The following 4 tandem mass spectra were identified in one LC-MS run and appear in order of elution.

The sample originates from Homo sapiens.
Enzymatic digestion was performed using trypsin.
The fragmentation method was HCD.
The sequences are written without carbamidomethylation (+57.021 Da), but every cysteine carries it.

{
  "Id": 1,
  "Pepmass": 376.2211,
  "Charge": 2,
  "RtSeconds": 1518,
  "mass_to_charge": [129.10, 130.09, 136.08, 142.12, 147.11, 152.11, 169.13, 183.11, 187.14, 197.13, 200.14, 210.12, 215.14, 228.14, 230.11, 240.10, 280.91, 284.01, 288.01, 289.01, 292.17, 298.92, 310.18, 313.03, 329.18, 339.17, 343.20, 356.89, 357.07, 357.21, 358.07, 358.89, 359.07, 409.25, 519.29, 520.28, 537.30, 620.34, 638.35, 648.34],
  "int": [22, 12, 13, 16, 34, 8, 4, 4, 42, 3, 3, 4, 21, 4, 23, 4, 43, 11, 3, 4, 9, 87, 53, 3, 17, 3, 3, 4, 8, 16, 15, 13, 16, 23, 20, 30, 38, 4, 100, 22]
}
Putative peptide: LTQVYK
ID confidence: 95%
Calculated mass: 750.4276 Da
Residues the ladder does not order: none
Ions assigned: 129.10 (y1-18) | 130.09 (y1-17) | 136.08 (immonium Y) | 147.11 (y1) | 187.14 (a2) | 197.13 (b2-18) | 200.14 (int. QV-28) | 215.14 (b2) | 228.14 (int. QV) | 230.11 (int. TQ) | 292.17 (y2-18) | 310.18 (y2) | 329.18 (int. TQV) | 343.20 (b3) | 409.25 (y3) | 519.29 (y4-18) | 520.28 (y4-17) | 537.30 (y4) | 620.34 (y5-18) | 638.35 (y5)

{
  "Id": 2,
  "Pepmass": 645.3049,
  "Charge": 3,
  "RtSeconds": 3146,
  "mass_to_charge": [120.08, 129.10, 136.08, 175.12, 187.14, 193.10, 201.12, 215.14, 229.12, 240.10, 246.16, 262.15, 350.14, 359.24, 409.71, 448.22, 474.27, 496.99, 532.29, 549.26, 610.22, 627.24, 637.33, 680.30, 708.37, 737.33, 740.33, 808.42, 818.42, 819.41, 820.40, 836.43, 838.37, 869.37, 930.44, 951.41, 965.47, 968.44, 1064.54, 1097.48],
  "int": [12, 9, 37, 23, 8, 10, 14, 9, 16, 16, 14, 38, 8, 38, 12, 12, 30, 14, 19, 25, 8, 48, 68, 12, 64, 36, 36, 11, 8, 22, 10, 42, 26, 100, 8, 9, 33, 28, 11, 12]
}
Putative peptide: [+42.0106]-GYSYDLEVEQAYDLAR
ID confidence: 90%
Calculated mass: 1932.8741 Da
From protein: Proteasome subunit beta type-5 (PSMB5, P28074)
Residues the ladder does not order: G1-S3, Y4-E7
Ions assigned: 136.08 (immonium Y) | 175.12 (y1) | 201.12 (int. DL-28) | 229.12 (int. DL) | 246.16 (y2) | 350.14 (b3) | 359.24 (y3) | 409.71 (y7-18(2+)) | 474.27 (y4) | 610.22 (b5-18) | 637.33 (y5) | 708.37 (y6) | 818.42 (y7-18) | 819.41 (y7-17) | 836.43 (y7) | 951.41 (b8-18) | 965.47 (y8) | 1064.54 (y9)

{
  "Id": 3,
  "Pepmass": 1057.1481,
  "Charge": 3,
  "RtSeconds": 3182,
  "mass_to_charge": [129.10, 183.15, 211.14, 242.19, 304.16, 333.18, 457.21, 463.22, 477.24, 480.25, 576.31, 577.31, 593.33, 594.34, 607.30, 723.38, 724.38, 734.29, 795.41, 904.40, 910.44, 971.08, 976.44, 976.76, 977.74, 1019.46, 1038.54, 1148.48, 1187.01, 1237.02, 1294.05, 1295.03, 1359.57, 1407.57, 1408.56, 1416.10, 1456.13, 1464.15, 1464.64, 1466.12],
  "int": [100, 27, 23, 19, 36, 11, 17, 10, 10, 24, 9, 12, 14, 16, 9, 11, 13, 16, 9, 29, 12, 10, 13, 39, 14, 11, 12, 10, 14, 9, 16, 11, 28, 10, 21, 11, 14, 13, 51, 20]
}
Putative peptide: LKPLMDVDEEIQNHVMEEN[+0.9840]GIGEEDER
ID confidence: 90%
Calculated mass: 3168.4227 Da
From protein: Proteasome activator complex subunit 4 (PSME4, Q14997)
Residues the ladder does not order: D6-V7, D8-V15, M16-E17, E18-N19, G20-I21, G22-D25, E26-R27
Ions assigned: 242.19 (b2) | 304.16 (y2) | 457.21 (int. PLMD) | 734.29 (y6) | 904.40 (y8) | 976.76 (y25(3+)) | 1019.46 (y26(3+)) | 1148.48 (y10) | 1187.01 (y20(2+)) | 1294.05 (y22(2+)) | 1359.57 (y23(2+)) | 1407.57 (y24-17(2+)) | 1408.56 (y12) | 1416.10 (y24(2+)) | 1456.13 (y25-17(2+)) | 1464.64 (y25(2+))

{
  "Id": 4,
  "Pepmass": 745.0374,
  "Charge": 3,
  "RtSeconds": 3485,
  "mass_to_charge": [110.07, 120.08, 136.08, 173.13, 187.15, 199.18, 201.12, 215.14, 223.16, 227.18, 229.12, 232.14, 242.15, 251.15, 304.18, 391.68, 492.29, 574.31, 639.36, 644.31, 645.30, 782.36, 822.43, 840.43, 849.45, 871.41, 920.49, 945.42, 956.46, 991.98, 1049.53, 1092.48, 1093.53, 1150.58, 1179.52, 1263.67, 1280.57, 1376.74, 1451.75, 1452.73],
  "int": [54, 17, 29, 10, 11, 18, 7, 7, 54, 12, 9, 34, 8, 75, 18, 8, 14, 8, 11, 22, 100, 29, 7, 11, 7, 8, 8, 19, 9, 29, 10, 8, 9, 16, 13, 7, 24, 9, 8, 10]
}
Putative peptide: HLAGLFNSITSFYHPSNN[+0.9840]GR
ID confidence: 85%
Calculated mass: 2232.0712 Da
From protein: Proteasome activator complex subunit 4 (PSME4, Q14997)
Residues the ladder does not order: H1-L2, G4-L5, N7-S8, P15-N18, G19-R20
Ions assigned: 110.07 (immonium H) | 120.08 (immonium F) | 136.08 (immonium Y) | 173.13 (int. SI-28) | 187.15 (int. IT-28) | 201.12 (int. SI) | 215.14 (int. IT) | 223.16 (a2) | 232.14 (y2) | 242.15 (int. LAG) | 251.15 (b2) | 304.18 (b3-18) | 391.68 (y7(2+)) | 492.29 (b5) | 639.36 (b6) | 645.30 (y6) | 782.36 (y7) | 822.43 (b8-18) | 840.43 (b8) | 871.41 (y15(2+)) | 945.42 (y8) | 956.46 (y17(2+)) | 991.98 (y18(2+)) | 1092.48 (y9) | 1179.52 (y10) | 1280.57 (y11) | 1451.75 (b13)